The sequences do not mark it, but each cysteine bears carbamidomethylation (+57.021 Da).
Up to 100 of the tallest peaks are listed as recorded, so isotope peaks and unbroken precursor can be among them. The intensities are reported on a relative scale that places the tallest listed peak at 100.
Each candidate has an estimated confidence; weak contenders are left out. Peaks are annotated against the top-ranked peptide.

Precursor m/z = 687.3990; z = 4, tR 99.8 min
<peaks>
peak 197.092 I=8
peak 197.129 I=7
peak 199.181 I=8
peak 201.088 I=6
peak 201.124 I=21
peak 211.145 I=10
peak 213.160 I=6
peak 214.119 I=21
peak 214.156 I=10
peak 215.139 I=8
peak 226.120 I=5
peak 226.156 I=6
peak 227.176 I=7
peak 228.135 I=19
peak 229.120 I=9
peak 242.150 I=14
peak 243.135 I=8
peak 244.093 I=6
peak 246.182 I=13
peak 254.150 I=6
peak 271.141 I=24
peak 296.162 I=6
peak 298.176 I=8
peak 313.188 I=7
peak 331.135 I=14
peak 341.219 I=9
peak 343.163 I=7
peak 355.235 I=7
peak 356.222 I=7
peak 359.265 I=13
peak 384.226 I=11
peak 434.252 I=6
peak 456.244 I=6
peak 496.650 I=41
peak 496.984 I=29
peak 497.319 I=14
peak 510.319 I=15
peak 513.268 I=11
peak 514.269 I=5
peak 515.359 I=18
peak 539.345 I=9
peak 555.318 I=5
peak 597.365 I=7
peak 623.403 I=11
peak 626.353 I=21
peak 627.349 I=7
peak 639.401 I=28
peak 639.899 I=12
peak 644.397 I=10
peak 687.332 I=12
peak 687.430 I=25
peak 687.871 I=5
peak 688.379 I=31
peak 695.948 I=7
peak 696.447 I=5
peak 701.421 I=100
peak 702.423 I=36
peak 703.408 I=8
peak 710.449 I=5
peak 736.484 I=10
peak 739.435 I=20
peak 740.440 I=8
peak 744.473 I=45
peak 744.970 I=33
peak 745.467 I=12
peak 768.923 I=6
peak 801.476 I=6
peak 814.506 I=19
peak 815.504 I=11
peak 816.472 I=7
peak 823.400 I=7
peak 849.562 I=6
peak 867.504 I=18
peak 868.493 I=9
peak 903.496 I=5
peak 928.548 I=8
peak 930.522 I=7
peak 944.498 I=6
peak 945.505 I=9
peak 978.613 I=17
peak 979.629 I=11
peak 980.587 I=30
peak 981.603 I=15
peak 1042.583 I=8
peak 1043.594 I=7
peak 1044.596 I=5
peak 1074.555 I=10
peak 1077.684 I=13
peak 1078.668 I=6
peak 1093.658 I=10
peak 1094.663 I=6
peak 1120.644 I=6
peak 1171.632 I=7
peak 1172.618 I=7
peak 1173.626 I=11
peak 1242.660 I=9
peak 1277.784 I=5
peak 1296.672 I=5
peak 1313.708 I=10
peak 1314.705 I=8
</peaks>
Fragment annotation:
mz,ion
246.182,y2+ +VK
359.265,y3+ +I
515.359,y5+ +GV
644.397,y6+ +E
701.421,y7+ +G
814.506,y8+ +L
928.548,y9+ +N
1042.583,y10+ +N
1171.632,y11+ +E
1242.660,y12+ +A
1313.708,y13+ +A
271.141,b3+ +AAQ
384.226,b4+ +I
513.268,b5+ +E
626.353,b6+ +L
739.435,b7+ +L
867.504,b8+ +Q
980.587,b9+ +L
1093.658,b10+ +L
1296.672,y13-NH3+
768.923,y15-H2O++
244.093,int. GEG
313.188,int. AQI
341.219,int. LVQ
343.163,int. GEGV
355.235,int. LLQ
514.269,b5+ isotope
702.423,y7+ isotope
740.440,b7+ isotope
815.504,y8+ isotope
1043.594,y10+ isotope
1044.596,y10+ 2nd isotope
1094.663,b10+ isotope
1314.705,y13+ isotope
What it could be:
- AAQIELLQLLVQIAAENNLGEGVIVK [0.99]
Modified residues: none; Chemical formula: C123H212N32O38; Mass error: +1.0 ppm; Intensity explained: 39%; Backbone bonds with an ion: 19 of 25; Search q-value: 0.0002; Neutral mass: 2745.567 Da; Stretches of unproven order: A1-Q3, V11-I13, G22-V23, V25-K26

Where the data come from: The sample derives from Homo sapiens. Sample details: time: 1 h; method: label-free. The digestion used trypsin. Ion dissociation was performed by HCD.